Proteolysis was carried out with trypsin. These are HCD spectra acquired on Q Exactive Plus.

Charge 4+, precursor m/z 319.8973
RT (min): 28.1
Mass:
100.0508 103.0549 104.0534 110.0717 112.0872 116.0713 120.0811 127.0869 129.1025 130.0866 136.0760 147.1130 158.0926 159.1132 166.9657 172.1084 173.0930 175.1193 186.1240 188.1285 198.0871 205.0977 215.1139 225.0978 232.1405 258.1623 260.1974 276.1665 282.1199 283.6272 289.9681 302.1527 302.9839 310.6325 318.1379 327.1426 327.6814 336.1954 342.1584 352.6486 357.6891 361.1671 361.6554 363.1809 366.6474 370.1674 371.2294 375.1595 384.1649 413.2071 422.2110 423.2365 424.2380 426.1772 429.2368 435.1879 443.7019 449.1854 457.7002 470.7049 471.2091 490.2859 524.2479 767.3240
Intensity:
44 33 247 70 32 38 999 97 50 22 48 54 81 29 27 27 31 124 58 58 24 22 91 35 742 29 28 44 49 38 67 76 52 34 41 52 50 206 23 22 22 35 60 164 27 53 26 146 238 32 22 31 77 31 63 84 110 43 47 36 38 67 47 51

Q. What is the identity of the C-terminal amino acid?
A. Arginine, i.e. R.

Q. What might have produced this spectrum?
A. FGHSHSNFMGR (prob. 99%)

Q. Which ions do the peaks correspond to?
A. imm(M) = 104.05, imm(H) = 110.07, imm(R-NH3) = 112.09, imm(F) = 120.08, y1-NH3 = 158.09, y1 = 175.12, b2 = 205.10, y2-NH3 = 215.11, int HS = 225.10, y2 = 232.14, int GHS = 282.12, b5^2 = 283.63, b6-H2O^2 = 318.14, b6^2 = 327.14, b3 = 342.16, y3 = 363.18, b7-H2O^2 = 375.16, b7^2 = 384.16, int SHSN = 426.18, b8-NH3^2 = 449.19, b8^2 = 457.70, b7 = 767.32

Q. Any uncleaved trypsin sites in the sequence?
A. No.

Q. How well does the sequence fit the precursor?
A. Theory gives m/z 319.8965; the error is then +2.6 ppm.

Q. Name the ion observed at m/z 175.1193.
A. The identity of the m/z 175.1193 peak is y1: the last residue (R), charge 1+.

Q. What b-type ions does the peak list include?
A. b2, b3, b5, b6, b7 and b8.